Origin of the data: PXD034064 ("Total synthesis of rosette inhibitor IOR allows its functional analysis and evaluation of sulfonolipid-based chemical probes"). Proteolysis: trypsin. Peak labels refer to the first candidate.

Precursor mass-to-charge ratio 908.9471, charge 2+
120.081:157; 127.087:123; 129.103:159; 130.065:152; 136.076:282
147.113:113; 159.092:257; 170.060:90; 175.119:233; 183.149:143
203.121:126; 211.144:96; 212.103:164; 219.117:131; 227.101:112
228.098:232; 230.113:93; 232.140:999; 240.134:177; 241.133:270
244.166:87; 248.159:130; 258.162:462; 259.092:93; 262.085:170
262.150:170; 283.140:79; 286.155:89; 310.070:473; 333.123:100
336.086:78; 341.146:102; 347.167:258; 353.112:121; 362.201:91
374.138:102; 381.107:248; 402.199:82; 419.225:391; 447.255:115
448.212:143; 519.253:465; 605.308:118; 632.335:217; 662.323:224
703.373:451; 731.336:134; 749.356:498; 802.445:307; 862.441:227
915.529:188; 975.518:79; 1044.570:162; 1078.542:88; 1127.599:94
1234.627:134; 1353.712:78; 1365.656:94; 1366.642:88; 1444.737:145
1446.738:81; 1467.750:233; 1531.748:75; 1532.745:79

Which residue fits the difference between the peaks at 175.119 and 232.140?
Subtraction gives 57.021, which matches the residue mass of glycine (G) (57.021).

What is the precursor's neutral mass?
Multiplying (m/z − 1.00728) by 2 gives a neutral mass of 1815.880 Da.

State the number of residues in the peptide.
17 amino acid residues.

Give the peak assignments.
175.119 [y1] | 232.140 [y2] | 347.167 [y3] | 448.212 [y4] | 519.253 [y5] | 632.335 [y6] | 703.373 [y7] | 802.445 [y8] | 915.529 [y9] | 1044.570 [y10] | 1531.748 [y15] | 286.155 [b2] | 1127.599 [y11-64] | 1467.750 [y15-64] | 258.162 [a2] | 212.103 [internal-GGP] | 341.146 [internal-GGPE] | 374.138 [internal-PEM[Oxidation]] | 159.092 [imm(W)] | 1532.745 [y15 13C]

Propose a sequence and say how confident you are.
WVGGPEM[Oxidation]ELVAIATN[Deamidated]GR
Estimated confidence: almost certain, 99%
Next best: none

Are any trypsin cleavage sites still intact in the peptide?
Missed cleavages: none.

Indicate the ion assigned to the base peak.
What appears at m/z 232.140 is y2, namely the last 2 residues (GR), charge 1+.

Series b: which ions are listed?
b2.